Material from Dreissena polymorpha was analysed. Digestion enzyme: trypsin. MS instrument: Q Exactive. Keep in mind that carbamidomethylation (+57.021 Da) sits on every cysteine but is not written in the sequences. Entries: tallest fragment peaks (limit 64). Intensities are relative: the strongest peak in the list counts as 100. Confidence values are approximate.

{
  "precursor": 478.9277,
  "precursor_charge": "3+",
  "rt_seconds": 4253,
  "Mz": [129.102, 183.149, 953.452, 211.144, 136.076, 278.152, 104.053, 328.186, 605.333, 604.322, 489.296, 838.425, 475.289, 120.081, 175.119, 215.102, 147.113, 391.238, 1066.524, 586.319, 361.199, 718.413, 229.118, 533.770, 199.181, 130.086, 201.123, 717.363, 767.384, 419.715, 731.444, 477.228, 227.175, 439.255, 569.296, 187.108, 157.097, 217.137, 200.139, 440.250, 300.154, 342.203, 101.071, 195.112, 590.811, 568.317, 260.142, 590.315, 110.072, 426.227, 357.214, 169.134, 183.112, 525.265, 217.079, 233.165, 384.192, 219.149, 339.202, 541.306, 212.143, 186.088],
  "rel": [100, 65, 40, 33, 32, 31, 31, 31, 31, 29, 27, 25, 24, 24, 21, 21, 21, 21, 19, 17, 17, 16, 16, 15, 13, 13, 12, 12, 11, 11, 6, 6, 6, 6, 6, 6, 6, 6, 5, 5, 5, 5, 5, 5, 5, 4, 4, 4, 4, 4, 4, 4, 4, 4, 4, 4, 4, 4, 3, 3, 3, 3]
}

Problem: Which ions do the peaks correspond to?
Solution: 147.113: y1 | 278.152: y2 | 391.238: y3 | 605.333: y5 | 718.413: y6 | 357.214: b3 | 586.319: b5 | 717.363: b6 | 129.102: y1-18 | 130.086: y1-17 | 260.142: y2-18 | 339.202: b3-18 | 440.250: b4-18 | 568.317: b5-18 | 569.296: b5-17 | 328.186: LDV internal | 101.071: imm Q | 104.053: imm M

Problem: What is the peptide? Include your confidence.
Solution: KLDTQMLDVLMK [99%]
Probable second peptide in the scan: GVPLLDAYDKWR (3+), giving 157.097: b2 | 175.119: y1 | 361.199: y2 | 489.296: y3 | 604.322: y4 | 767.384: y5 | 838.425: y6 | 953.452: y7 | 1066.524: y8